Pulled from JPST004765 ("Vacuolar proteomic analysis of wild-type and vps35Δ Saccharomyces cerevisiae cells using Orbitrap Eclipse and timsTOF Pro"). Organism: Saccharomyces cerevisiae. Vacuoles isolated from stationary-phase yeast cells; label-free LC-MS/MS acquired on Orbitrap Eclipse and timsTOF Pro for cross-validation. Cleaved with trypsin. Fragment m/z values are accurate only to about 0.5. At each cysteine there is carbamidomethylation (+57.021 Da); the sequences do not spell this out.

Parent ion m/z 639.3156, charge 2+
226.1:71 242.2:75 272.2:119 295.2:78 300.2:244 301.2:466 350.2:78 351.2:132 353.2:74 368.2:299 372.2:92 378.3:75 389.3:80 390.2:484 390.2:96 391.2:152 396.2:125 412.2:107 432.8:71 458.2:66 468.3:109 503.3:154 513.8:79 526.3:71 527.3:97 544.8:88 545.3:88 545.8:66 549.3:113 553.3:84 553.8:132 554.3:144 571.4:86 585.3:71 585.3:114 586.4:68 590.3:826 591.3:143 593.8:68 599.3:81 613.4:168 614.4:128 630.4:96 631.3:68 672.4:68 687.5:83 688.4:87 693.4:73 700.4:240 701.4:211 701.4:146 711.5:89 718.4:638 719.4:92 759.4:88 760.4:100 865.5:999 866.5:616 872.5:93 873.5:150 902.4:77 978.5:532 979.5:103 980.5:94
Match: GNQIFQSLHSF
Estimated probability: 99%
Precursor mass error: -2.6 ppm
Intensity explained: 53%
Bond coverage: 7 of 10
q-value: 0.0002
Source protein: UPF0674 endoplasmic reticulum membrane protein YNR021W (YNR021W, P53723)
Position in protein: 73-83
Peptide ends: one end was not made by the enzyme
Explained peaks:
* 865.5 = y7
* 590.3 = y5
* 718.4 = y6
* 866.5 = y7 isotope
* 978.5 = y8
* 390.2 = y3
* 300.2 = b3
* 700.4 = y6-H2O
* 503.3 = y4
* 591.3 = y5 isotope
* 553.8 = y9 2+
* 396.2 = b4-NH3
* 272.2 = a3
* 979.5 = y8 isotope
* 630.4 = precursor-H2O 2+
* 372.2 = y3-H2O
* 719.4 = y6 isotope
* 688.4 = b6